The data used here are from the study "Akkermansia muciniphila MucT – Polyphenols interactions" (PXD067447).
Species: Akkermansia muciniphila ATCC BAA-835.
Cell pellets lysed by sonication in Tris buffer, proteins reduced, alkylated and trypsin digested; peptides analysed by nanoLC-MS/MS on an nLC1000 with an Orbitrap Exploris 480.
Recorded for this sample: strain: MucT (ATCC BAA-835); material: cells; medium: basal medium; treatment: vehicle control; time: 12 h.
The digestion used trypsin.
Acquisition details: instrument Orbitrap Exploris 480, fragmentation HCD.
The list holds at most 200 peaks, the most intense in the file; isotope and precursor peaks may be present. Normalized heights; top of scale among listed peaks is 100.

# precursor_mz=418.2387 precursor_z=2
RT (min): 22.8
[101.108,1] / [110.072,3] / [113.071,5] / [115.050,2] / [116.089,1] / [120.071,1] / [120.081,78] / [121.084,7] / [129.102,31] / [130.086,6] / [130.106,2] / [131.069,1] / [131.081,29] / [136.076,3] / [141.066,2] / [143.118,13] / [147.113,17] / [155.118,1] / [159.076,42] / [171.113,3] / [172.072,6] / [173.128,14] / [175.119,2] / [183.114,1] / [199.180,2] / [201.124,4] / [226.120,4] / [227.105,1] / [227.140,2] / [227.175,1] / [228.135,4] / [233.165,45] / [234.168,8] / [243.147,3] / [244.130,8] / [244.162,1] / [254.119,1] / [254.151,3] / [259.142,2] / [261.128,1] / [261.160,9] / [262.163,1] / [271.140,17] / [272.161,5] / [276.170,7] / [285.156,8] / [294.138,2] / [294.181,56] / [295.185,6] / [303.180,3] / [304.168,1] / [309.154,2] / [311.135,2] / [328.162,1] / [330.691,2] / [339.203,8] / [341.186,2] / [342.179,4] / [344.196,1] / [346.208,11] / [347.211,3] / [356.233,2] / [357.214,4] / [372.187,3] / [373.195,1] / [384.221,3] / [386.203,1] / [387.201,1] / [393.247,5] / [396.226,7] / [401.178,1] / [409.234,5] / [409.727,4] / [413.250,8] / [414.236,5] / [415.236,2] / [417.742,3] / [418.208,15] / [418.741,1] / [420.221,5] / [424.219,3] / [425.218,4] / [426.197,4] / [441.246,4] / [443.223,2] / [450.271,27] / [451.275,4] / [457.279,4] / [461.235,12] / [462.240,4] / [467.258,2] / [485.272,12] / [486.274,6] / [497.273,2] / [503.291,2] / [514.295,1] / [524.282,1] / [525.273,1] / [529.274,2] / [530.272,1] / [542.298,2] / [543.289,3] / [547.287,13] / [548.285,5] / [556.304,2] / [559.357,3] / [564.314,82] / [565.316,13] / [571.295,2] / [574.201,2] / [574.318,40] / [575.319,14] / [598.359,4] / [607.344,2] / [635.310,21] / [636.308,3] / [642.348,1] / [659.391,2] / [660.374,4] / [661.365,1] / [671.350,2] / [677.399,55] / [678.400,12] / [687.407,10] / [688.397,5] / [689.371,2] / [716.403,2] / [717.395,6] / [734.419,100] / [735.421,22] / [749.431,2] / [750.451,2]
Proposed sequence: TGLNGVFK
Estimated confidence: 0.99
Elemental formula: C38H62N10O11; Calculated mass: 834.4600 Da; Precursor mass error: +3.5 ppm; Matched intensity: 67%; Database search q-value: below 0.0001; From protein: Sel1 domain protein repeat-containing protein (Amuc_1976, B2UNS3); Taxon: Akkermansia muciniphila; Order not shown by the fragments: none
Ion assignments:
147.113 → y1 +K
294.181 → y2 +F
393.247 → y3 +V
450.271 → y4 +G
564.314 → y5 +N
677.399 → y6 +L
339.203 → y6^2+
734.419 → y7 +G
159.076 → b2 +TG
272.161 → b3 +L
386.203 → b4 +N
443.223 → b5 +G
542.298 → b6 +V
129.102 → y1-H2O
130.086 → y1-NH3
276.170 → y2-H2O
547.287 → y5-NH3
660.374 → y6-NH3
330.691 → y6-NH3^2+
717.395 → y7-NH3
141.066 → b2-H2O
254.151 → b3-H2O
425.218 → b5-H2O
426.197 → b5-NH3
524.282 → b6-H2O
671.350 → b7-H2O
131.081 → a2
514.295 → a6
409.234 → precursor-H2O^2+
409.727 → precursor-NH3^2+
143.118 → internal GL-CO
171.113 → internal GL
172.072 → internal NG
228.135 → internal LN
271.140 → internal NGV
285.156 → internal GLN
304.168 → internal GVF
342.179 → internal GLNG
384.221 → internal LNGV
418.208 → internal NGVF
101.108 → K immonium
120.081 → F immonium
121.084 → F immonium isotope
130.106 → y1-H2O isotope
295.185 → y2 isotope
451.275 → y4 isotope
548.285 → y5-NH3 isotope
565.316 → y5 isotope
678.400 → y6 isotope
735.421 → y7 isotope